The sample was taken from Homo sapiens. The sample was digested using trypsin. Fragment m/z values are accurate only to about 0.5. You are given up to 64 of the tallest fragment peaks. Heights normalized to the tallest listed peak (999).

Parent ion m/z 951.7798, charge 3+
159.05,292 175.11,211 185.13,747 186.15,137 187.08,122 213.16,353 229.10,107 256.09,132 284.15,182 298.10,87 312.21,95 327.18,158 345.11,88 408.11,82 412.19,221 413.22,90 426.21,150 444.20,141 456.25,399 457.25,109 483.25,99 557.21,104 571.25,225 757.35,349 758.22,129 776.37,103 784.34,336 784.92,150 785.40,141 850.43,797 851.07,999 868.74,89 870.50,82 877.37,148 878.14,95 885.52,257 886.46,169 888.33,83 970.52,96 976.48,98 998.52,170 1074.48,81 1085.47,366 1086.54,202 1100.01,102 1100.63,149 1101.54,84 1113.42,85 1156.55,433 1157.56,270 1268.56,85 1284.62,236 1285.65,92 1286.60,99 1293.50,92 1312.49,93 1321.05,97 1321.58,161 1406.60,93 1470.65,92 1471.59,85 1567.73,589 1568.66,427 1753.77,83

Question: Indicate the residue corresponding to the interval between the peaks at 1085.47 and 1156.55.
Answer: Measured gap 71.08 versus residue mass 71.04: a match to alanine (A).

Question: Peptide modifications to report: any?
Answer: None.

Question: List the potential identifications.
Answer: IVGGTEVEEGEWPWQASLQWDGSHR
Est. probability: 99%

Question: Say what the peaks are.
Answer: 159.05 -> imm W, 175.11 -> y(1), 185.13 -> a(2), 213.16 -> b(2), 312.21 -> y(2), 327.18 -> b(4), 456.25 -> y(4), 457.25 -> y(4) 13C, 557.21 -> b(6), 571.25 -> y(5), 757.35 -> y(6), 758.22 -> y(6) 13C, 784.34 -> y(13) 2+, 877.37 -> y(14) 2+, 970.52 -> y(16) 2+, 998.52 -> y(8), 1085.47 -> y(9), 1086.54 -> y(9) 13C, 1100.63 -> b(11), 1101.54 -> b(11) 13C, 1156.55 -> y(10), 1157.56 -> y(10) 13C, 1268.56 -> b(12)-H2O, 1284.62 -> y(11), 1285.65 -> y(11) 13C, 1286.60 -> b(12), 1321.58 -> y(23) 2+, 1470.65 -> y(12), 1471.59 -> y(12) 13C, 1567.73 -> y(13), 1568.66 -> y(13) 13C, 1753.77 -> y(14)